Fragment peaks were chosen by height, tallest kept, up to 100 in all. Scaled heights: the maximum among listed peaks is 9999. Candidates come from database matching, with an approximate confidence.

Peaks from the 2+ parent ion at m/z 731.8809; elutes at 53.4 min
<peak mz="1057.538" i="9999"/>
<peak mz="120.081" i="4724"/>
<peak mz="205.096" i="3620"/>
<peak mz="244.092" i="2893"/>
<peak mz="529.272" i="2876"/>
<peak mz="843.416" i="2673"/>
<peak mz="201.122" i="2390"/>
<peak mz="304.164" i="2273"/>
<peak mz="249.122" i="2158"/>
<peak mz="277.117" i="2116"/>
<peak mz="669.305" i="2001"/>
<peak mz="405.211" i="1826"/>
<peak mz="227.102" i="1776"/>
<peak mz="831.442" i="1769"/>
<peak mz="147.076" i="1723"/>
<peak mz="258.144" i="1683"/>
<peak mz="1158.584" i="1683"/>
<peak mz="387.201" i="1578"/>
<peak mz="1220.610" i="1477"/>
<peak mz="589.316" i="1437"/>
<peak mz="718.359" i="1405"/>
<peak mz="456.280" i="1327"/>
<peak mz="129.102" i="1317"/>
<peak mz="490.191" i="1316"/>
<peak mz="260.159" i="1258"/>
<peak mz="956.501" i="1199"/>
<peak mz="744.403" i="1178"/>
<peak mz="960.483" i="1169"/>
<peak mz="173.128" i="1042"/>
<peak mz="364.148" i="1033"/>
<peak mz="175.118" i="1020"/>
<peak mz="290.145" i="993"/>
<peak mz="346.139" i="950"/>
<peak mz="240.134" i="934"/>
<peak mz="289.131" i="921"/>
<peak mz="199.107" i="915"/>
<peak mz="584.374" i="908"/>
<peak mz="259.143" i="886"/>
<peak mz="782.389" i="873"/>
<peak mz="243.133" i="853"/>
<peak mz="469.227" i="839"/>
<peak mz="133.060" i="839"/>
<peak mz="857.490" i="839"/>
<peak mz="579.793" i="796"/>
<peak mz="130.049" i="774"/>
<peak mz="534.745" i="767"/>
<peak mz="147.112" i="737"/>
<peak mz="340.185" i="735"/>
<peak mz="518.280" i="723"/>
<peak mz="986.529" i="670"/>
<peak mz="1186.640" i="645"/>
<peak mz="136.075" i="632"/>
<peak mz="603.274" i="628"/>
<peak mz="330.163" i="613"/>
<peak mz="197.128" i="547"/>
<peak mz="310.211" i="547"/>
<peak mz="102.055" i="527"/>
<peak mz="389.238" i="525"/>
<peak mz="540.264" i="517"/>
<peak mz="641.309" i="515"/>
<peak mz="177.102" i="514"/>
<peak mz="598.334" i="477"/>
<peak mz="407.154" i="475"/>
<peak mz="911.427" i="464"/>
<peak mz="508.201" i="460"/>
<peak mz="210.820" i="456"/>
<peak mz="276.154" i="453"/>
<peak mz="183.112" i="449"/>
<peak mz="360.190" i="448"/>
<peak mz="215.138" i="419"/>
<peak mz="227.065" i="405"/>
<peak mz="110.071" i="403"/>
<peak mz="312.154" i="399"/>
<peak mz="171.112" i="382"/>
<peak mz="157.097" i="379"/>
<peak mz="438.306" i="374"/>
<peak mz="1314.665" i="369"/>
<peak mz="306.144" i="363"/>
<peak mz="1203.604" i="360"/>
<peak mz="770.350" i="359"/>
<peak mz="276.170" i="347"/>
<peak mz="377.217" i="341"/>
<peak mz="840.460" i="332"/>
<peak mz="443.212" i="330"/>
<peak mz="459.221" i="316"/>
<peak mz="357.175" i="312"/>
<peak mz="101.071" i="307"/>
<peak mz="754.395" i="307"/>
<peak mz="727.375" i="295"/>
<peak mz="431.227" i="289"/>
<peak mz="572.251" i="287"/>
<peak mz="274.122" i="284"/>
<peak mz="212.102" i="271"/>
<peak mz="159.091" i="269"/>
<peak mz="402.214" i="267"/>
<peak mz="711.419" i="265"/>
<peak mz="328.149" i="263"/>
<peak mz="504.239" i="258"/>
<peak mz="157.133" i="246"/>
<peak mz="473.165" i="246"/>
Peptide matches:
1. FESLELC[Carbamidomethyl]KPVLQ - 99%
PTMs: carbamidomethylation on C7
Molecular formula: C66H107N15O20S
Theoretical neutral mass: 1461.7538 Da
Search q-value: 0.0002
Stretches of unproven order: F1-E2, P9-V10
Fragment ions: 120.08: imm(F) | 249.12: a2 | 277.12: b2 | 147.08: y1 | 456.28: y4 | 260.16: y2 | 744.40: y6 | 364.15: b3 | 346.14: b3-H2O | 584.37: y5 | 243.13: y2-NH3 | 857.49: y7 | 130.05: y1-NH3 | 986.53: y8 | 1186.64: y10 | 330.16: internal ESL | 310.21: internal PVL | 102.06: imm(E) | 312.15: internal ESL-H2O | 438.31: internal KPVL | 1203.60: b10 | 840.46: y7-NH3 | 459.22: b4-H2O | 101.07: imm(Q) | 727.38: y6-NH3 | 402.21: internal LC[Carbamidomethyl]K

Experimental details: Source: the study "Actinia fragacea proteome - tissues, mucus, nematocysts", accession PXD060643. The material is from Actinia fragacea. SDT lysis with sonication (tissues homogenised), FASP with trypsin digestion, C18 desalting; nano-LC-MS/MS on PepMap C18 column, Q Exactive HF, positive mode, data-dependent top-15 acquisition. Experimental condition: extract: SDT buffer protein extract, trypsin digest. Digestion enzyme: trypsin. Run on Q Exactive HF.